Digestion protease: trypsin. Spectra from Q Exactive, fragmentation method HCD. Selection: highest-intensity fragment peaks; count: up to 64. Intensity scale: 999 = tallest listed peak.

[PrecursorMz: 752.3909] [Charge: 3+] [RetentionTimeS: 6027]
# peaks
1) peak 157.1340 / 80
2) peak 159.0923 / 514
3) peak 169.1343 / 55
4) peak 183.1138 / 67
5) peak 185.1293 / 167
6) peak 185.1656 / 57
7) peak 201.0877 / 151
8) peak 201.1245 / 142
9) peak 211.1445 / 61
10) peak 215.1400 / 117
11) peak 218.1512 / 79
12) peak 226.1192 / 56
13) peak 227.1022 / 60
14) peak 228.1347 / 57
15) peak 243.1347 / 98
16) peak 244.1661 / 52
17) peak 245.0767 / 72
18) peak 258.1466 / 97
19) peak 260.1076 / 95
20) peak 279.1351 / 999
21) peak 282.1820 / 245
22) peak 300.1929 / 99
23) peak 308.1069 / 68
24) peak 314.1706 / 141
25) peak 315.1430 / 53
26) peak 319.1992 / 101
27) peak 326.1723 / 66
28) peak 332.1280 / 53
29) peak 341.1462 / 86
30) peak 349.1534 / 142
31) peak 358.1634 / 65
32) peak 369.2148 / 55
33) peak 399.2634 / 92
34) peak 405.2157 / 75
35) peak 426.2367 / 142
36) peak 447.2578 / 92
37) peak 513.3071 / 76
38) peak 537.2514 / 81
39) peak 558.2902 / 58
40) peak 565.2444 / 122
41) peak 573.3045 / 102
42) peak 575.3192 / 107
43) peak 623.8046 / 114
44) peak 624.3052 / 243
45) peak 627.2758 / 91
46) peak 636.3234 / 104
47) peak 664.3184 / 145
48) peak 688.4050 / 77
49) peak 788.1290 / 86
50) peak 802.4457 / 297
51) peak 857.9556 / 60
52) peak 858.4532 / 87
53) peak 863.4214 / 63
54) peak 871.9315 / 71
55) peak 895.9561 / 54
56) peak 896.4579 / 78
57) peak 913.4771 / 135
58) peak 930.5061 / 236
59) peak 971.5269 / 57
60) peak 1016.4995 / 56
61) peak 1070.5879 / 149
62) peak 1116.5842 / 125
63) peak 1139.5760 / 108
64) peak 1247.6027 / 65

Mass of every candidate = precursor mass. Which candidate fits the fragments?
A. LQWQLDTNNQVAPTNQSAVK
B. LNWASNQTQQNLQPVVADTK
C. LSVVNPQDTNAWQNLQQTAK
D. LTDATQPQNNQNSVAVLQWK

(C)

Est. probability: 99%
Assignments: immonium W = 159.0923 | y7 = 802.4457 | b3-H2O = 282.1820 | y8 = 930.5061 | b2 = 201.1245 | y8-NH3 = 913.4771 | y9 = 1116.5842 | b11 = 1139.5760 | y5 = 575.3192 | y3 = 319.1992 | b3 = 300.1929 | b4 = 399.2634 | y4 = 447.2578 | int PQDTNA = 627.2758 | int PQD = 341.1462 | y2 = 218.1512 | y6 = 688.4050 | b5 = 513.3071 | y15²⁺ = 871.9315 | b2-H2O = 183.1138 | y15-NH3²⁺ = 863.4214 | y5-NH3 = 558.2902